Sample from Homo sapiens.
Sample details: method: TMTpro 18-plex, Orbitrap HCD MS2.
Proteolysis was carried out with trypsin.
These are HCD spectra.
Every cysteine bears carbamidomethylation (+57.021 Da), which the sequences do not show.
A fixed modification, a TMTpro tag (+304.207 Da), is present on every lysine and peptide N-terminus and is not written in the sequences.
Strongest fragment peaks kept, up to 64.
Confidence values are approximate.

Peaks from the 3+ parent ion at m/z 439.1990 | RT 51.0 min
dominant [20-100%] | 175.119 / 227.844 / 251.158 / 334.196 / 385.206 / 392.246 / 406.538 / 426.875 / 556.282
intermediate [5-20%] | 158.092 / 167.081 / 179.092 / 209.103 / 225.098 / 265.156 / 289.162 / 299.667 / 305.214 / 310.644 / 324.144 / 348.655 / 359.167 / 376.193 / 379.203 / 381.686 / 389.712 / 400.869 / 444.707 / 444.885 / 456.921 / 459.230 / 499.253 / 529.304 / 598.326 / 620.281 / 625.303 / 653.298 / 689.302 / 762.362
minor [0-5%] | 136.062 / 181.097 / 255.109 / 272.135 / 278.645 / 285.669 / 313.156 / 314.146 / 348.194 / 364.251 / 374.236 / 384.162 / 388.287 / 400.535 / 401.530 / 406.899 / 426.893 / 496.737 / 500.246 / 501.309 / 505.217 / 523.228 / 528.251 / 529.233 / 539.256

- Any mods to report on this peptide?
  Yes, report phosphorylation on S3 and oxidation on M5.

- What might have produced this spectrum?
  1) SHS(ph)PM(ox)SNR, probability 0.99

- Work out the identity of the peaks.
  175.12 = y1; 289.16 = y2; 376.19 = y3; 523.23 = y4; 620.28 = y5; 310.64 = y5(2+); 392.25 = b1; 529.30 = b2; 265.16 = b2(2+); 348.66 = b3(2+); 158.09 = y1-NH3; 272.14 = y2-NH3; 359.17 = y3-NH3; 459.23 = y4-CH4SO; 505.22 = y4-H2O; 556.28 = y5-CH4SO; 278.65 = y5-CH4SO(2+); 689.30 = y6-H3PO4; 598.33 = b3-H3PO4; 299.67 = b3-H3PO4(2+); 348.19 = b4-H3PO4(2+); 364.25 = a1; 501.31 = a2; 406.54 = precursor-H3PO4(3+); 305.21 = whole tag

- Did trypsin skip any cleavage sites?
  Missed sites: 0.

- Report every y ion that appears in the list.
  y1, y2, y3, y4 and y5.

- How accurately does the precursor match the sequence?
  With a calculated m/z of 439.1977, the error comes to +3.0 ppm.

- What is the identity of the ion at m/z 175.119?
  You are looking at y1 at m/z 175.119, which corresponds to the last residue (R), charge 1+.